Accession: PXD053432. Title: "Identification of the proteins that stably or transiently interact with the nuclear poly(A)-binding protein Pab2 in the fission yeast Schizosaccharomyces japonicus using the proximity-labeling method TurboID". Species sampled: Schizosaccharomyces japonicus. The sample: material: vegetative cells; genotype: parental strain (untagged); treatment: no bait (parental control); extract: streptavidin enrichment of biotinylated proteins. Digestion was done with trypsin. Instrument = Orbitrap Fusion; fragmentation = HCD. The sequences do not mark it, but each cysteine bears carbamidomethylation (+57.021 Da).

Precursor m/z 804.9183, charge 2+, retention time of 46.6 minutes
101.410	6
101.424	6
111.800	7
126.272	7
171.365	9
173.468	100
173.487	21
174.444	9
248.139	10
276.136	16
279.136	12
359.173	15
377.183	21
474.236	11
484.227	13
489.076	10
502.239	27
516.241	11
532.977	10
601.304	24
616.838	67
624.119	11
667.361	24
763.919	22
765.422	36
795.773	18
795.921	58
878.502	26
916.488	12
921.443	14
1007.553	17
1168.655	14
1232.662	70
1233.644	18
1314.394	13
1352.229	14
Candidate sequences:
  QFTPQEISAM(+15.99)VLTK (confidence 90%)
Monoisotopic mass: 1607.8229 Da
Mass error: -0.5 ppm
Explained intensity: 48%
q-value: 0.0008
Fragment annotation: 248.139 -> a2; 276.136 -> b2; 359.173 -> b3-H2O; 377.183 -> b3; 474.236 -> b4; 616.838 -> y11^2+; 667.361 -> y12^2+; 765.422 -> y7; 795.921 -> p-H2O^2+; 878.502 -> y8; 1007.553 -> y9; 1232.662 -> y11